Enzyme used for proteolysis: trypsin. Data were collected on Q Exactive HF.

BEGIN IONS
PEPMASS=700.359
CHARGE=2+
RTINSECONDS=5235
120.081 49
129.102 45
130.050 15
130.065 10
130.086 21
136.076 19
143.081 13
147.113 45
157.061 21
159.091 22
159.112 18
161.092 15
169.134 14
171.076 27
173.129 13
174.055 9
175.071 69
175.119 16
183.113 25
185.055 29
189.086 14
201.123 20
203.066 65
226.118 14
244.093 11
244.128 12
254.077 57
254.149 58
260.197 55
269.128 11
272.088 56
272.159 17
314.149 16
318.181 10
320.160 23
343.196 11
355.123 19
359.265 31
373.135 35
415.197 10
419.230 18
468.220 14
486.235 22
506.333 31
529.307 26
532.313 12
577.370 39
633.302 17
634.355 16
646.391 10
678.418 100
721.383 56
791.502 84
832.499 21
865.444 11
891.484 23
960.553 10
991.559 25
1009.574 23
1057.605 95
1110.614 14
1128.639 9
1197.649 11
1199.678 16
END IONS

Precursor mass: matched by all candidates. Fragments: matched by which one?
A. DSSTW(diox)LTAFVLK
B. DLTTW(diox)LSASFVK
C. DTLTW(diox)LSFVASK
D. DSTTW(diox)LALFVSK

Selected: A, DSSTW(diox)LTAFVLK. b and y ions matched: 11 for A, 1 for B, 1 for C and 3 for D.

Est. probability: 90%
Explained peaks:
Imm-F 120.081
y1-H2O+ 129.102
y1-NH3+ 130.086
y1+ 147.113
Imm-W 159.091
int(ST-CO) 161.092
int(ST-H2O) 171.076
a2+ 175.071
b2-H2O+ 185.055
int(ST) 189.086
b2+ 203.066
y2+ 260.197
b3-H2O+ 272.088
int(AFV) 318.181
int(TAF) 320.160
y3+ 359.265
b4-H2O+ 373.135
int(TAFV) 419.230
y4+ 506.333
y5+ 577.370
y6+ 678.418
y7+ 791.502
y8-H2O+ 991.559
y8+ 1009.574
y9+ 1110.614
y10+ 1197.649